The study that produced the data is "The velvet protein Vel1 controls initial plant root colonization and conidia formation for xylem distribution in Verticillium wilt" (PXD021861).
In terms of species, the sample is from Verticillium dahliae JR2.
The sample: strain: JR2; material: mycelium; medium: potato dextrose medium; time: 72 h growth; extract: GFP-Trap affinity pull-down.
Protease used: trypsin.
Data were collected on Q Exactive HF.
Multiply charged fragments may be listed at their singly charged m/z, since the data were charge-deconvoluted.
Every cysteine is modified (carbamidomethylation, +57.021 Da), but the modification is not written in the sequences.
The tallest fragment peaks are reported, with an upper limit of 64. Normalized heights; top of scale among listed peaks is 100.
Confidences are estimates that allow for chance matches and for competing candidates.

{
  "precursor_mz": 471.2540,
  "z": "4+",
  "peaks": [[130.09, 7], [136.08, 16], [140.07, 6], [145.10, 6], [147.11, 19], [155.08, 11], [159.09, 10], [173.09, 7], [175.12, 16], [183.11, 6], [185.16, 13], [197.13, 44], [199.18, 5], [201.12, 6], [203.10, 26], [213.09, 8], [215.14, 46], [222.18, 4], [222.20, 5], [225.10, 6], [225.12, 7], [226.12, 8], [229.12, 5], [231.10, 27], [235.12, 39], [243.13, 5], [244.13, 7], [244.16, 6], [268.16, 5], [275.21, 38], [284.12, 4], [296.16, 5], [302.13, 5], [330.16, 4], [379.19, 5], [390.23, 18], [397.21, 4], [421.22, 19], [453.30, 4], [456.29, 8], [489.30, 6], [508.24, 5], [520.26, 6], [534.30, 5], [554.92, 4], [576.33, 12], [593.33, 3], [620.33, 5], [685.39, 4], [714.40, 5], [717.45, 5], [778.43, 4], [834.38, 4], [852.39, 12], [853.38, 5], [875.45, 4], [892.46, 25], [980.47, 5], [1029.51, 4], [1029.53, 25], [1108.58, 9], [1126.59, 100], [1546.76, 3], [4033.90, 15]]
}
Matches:
1. ELATEVLPHNTTSVDKK (99%)
Mods: none | Calculated mass: 1880.9844 Da | Share of listed intensity explained: 61% | Precursor neutral mass: 1880.987 Da | Stretches of unproven order: E1-L2, A3-V6, H9-N10
Fragment ions:
y1-NH3 130.09
internal AT-CO 145.10
y1 147.11
internal AT-H2O 155.08
internal AT 173.09
internal EV-CO 201.12
internal TT 203.10
internal TE-H2O 213.09
a2 215.14
b2-H2O 225.12
internal EV 229.12
internal TE 231.10
internal PH 235.12
b2 243.13
internal DK 244.13
y2 275.21
internal ATE-H2O 284.12
b3-H2O 296.16
internal ATE 302.13
internal TEV 330.16
y3 390.23
b4-H2O 397.21
y4 489.30
y5 576.33
y11++ 620.33
y7 778.43
y8-NH3 875.45
y9 1029.53
y10-H2O 1108.58
y10 1126.59